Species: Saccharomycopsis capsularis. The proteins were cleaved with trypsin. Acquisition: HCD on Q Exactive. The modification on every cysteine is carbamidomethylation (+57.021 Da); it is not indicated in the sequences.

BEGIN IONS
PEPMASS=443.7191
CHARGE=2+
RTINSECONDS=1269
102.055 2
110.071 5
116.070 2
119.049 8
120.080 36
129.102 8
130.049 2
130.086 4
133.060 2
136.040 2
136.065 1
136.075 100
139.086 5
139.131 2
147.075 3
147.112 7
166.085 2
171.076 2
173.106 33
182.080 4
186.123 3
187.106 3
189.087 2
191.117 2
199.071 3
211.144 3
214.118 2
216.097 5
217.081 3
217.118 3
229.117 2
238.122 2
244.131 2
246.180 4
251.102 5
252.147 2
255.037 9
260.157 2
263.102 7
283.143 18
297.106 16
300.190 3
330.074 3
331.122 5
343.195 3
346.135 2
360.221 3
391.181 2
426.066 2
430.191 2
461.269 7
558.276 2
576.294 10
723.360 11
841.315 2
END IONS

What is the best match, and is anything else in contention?
YFDTNVK
Certainty: high

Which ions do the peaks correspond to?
[(120.080, "F immonium"), (129.102, "y1-H2O"), (130.086, "y1-NH3"), (136.075, "Y immonium"), (147.112, "y1"), (186.123, "internal-NV-CO"), (189.087, "internal-DT-CO"), (199.071, "internal-DT-H2O"), (214.118, "internal-NV"), (216.097, "internal-TN"), (217.081, "internal-DT"), (246.180, "y2"), (263.102, "internal-FD"), (283.143, "a2"), (331.122, "internal-DTN"), (343.195, "y3-NH3"), (360.221, "y3"), (430.191, "internal-DTNV"), (461.269, "y4"), (576.294, "y5"), (723.360, "y6")]

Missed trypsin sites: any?
There are none.

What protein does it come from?
Mitochondrial import inner membrane translocase subunit (DASC09_033780, A0AAV5QMP7, Saccharomycopsis crataegensis), residues 71 to 77.

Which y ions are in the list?
y1, y2, y3, y4, y5 and y6.